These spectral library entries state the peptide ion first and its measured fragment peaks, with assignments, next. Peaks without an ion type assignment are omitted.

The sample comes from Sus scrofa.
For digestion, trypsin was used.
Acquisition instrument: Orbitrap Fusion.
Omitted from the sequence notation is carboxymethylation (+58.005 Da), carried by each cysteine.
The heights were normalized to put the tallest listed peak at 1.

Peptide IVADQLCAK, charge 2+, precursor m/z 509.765
129.102|0.163 = y1-H2O+
130.086|0.055 = y1-NH3+
147.113|0.104 = y1+
185.165|0.745 = a2+
213.160|0.255 = b2+
379.166|0.113 = y3+
428.216|0.048 = int(ADQL)
492.248|0.067 = y4+
620.307|0.098 = y5+
735.334|0.130 = y6+
806.373|1.000 = y7+
905.444|0.181 = y8+
Reliability: near certain, 99%

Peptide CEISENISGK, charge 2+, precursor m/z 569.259
129.102|0.112 = y1-H2O+
134.026|0.107 = a1+
147.113|0.068 = y1+
204.134|0.069 = y2+
263.069|0.494 = a2+
273.052|0.045 = b2-H2O+
291.064|0.797 = b2+
291.166|0.198 = y3+
404.149|0.045 = b3+
404.251|0.041 = y4+
444.206|0.047 = int(ISEN)
491.177|0.050 = b4+
518.292|0.115 = y5+
647.334|0.150 = y6+
734.368|1.000 = y7+
847.453|0.663 = y8+
Reliability: near certain, 99%